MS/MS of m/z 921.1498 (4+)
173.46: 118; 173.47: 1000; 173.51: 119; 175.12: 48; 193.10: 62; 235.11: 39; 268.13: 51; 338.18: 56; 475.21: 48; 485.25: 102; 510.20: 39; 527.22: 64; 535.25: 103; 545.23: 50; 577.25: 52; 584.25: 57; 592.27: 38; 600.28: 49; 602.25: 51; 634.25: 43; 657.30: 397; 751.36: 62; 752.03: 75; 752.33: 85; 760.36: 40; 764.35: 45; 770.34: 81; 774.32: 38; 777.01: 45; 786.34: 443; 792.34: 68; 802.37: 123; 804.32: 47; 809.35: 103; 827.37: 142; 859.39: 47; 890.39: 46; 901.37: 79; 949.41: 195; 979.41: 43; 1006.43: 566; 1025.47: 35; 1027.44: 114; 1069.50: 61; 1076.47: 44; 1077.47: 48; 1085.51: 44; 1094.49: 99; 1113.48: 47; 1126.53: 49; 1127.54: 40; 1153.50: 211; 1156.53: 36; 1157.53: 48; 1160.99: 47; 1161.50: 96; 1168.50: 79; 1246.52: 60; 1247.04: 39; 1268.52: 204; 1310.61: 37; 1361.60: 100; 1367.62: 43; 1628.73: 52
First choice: GSQGSQGPAGPP[Oxidation]GP[Oxidation]PGPP[Oxidation]GP[Oxidation]PGPSGGGYDFGYEGDFYR
Conf.: very low
Also possible: GSQGSQGPAGPP[Oxidation]GP[Oxidation]PGP[Oxidation]PGPP[Oxidation]GPSGGGYDFGYEGDFYR (very low); GSQGSQGPAGPP[Oxidation]GPP[Oxidation]GP[Oxidation]PGP[Oxidation]PGPSGGGYDFGYEGDFYR (very low)
The fragments leave the site open.
Measured neutral mass: 3680.570 Da
Identified fragments for the first candidate: y1 at 175.12, GPP[Oxidation] internal at 268.13, y2 at 338.18, y7^2+ at 475.21, y3 at 485.25, b6-H2O at 527.22, PP[Oxidation]GP[Oxidation]PG internal at 535.25, b6 at 545.23, y9^2+ at 577.25, b7-H2O at 584.25, y4 at 600.28, b7 at 602.25, y5 at 657.30, b9-H2O at 752.33, b9 at 770.34, y6 at 786.34, b10-H2O at 809.35, b10 at 827.37, y7 at 949.41, y8 at 1006.43, y19^2+ at 1027.44, b13-H2O at 1076.47, b13-NH3 at 1077.47, b13 at 1094.49, y9 at 1153.50, y22^2+ at 1160.99, y22^2+ iso1 at 1161.50, y10 at 1268.52, b16 at 1361.60, b19 at 1628.73

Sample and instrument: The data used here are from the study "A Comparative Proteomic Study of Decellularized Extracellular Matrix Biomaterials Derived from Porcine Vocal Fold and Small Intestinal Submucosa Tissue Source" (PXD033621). Sample species: Sus scrofa. Sample conditions: material: vocal fold; treatment: native (not decellularized). Proteins were digested with trypsin. Mass spectrometer: Orbitrap Fusion.